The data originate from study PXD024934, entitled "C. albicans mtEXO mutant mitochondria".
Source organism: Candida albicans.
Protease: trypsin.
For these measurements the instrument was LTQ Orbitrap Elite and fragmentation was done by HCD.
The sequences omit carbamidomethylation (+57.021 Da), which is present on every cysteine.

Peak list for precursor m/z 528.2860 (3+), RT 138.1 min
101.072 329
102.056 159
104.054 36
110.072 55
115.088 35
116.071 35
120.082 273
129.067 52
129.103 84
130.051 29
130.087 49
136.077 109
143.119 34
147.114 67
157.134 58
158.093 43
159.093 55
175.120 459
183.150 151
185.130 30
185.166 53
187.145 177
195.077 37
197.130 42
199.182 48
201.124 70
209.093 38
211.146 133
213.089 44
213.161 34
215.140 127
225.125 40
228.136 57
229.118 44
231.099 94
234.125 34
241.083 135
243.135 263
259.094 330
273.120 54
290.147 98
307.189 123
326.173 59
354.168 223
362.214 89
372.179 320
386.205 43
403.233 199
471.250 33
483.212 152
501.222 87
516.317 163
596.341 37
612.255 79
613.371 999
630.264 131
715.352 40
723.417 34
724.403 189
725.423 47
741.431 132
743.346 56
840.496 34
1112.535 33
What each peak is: 175.120 is y1 +R | 290.147 is y2 +D | 403.233 is y3 +L | 516.317 is y4 +L | 613.371 is y5 +P | 307.189 is y5(2+) | 741.431 is y6 +Q | 840.496 is y7 +V | 259.094 is b2 +EE | 372.179 is b3 +L | 501.222 is b4 +E | 630.264 is b5 +E | 743.346 is b6 +L | 158.093 is y1-NH3 | 273.120 is y2-NH3 | 386.205 is y3-NH3 | 596.341 is y5-NH3 | 723.417 is y6-H2O | 724.403 is y6-NH3 | 362.214 is y6-H2O(2+) | 241.083 is b2-H2O | 354.168 is b3-H2O | 483.212 is b4-H2O | 612.255 is b5-H2O | 102.056 is a1 | 231.099 is a2 | 715.352 is a6 | 183.150 is int(PL-CO) | 185.166 is int(LV-CO) | 201.124 is int(LD-CO) | 211.146 is int(PL) | 213.161 is int(LV) | 215.140 is int(EL-CO) | 225.125 is int(EL-H2O) | 228.136 is int(VQ) | 229.118 is int(LD) | 243.135 is int(EL) | 471.250 is int(EELV) | 101.072 is imm(Q)
Proposed peptide: EELEELVQPLLDR
Match confidence: very strong
PTMs: none
Calculated mass: 1581.8250 Da
Mass error: +7.0 ppm
Bonds covered: 11 of 12
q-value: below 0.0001
Source protein: Heat shock protein homolog SSE1 (MSI3, Q96VB9)
Residues: 304-316
Organism: Candida albicans
Precursor neutral mass: 1581.836 Da
Order not fixed by the main ion series: none